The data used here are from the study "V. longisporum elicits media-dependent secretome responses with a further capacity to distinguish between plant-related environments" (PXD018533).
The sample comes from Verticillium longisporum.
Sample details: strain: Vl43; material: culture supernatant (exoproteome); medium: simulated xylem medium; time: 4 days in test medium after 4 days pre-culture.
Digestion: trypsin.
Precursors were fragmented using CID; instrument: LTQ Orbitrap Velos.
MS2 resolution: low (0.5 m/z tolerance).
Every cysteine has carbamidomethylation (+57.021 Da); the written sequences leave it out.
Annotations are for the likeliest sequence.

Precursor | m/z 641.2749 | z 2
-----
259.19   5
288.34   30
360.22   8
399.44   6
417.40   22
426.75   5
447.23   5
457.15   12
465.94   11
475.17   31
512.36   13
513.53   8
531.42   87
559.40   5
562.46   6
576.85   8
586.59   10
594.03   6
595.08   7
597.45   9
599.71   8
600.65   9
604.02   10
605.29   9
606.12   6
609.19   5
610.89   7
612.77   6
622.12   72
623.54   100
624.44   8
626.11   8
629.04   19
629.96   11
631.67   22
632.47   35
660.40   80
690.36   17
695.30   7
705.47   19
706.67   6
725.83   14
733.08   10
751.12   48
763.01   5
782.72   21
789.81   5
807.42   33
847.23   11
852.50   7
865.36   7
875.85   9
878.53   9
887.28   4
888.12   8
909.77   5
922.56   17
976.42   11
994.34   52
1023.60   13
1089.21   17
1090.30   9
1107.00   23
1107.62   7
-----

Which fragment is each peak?
ion	m/z
y4	531.42
y5	660.40
b5	622.12
b8	994.34
b6	751.12
p-18^2+	632.47
y6	807.42
b4	475.17
y2	288.34
y3	417.40
y7	922.56
y8	1023.60
y8^2+	512.36
b4-18	457.15
b8-18	976.42
b7-18	847.23
b5-17	605.29
b3	360.22
b9	1107.62
b7	865.36
b2	259.19
a4	447.23

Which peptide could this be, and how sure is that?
{"[-17.0265]-QM[+15.9949]TDFENELR": "99%"}